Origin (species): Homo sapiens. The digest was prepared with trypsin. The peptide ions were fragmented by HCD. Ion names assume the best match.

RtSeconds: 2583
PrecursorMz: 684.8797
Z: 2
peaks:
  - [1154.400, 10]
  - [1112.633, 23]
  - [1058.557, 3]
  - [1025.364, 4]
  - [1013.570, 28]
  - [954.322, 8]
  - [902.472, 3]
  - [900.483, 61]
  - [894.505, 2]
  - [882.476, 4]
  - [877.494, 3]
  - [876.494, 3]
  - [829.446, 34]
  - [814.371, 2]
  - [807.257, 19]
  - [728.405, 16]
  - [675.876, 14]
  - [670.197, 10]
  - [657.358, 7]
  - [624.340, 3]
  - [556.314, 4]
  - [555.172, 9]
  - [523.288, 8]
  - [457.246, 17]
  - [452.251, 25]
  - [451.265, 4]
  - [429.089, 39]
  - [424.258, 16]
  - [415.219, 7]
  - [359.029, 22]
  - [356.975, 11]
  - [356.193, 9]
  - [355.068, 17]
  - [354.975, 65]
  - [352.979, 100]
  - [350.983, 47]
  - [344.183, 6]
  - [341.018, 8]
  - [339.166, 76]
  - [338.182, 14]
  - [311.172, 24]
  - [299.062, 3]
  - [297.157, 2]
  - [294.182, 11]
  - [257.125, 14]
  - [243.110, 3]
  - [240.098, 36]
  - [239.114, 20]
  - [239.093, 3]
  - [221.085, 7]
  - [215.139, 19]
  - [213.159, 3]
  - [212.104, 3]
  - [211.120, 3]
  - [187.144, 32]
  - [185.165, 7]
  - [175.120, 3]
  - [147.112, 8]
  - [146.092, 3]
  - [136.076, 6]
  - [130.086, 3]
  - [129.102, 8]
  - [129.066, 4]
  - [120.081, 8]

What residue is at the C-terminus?
K (lysine).

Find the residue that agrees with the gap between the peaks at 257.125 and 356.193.
Measured gap 99.068 versus residue mass 99.068: a match to valine (V).

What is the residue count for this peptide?
Residues: 12.

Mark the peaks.
imm. F	120.081
y1-H2O	129.102
y1-NH3	130.086
imm. Y	136.076
y1	147.112
internal VI-CO	185.165
internal VI	213.159
b2-H2O	239.114
b2-NH3	240.098
b2	257.125
y2	294.182
b3-H2O	338.182
b3-NH3	339.166
b3	356.193
b4-H2O	451.265
b4-NH3	452.251
y3	457.246
b5-NH3	523.288
y4	556.314
b6-NH3	624.340
y5	657.358
p-H2O(2+)	675.876
y6	728.405
y7	829.446
y8-H2O	882.476
b9-H2O	894.505
y8	900.483
y9	1013.570
b10-NH3	1058.557
y10	1112.633

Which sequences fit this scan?
QQVIATATVYFK, secure, 99%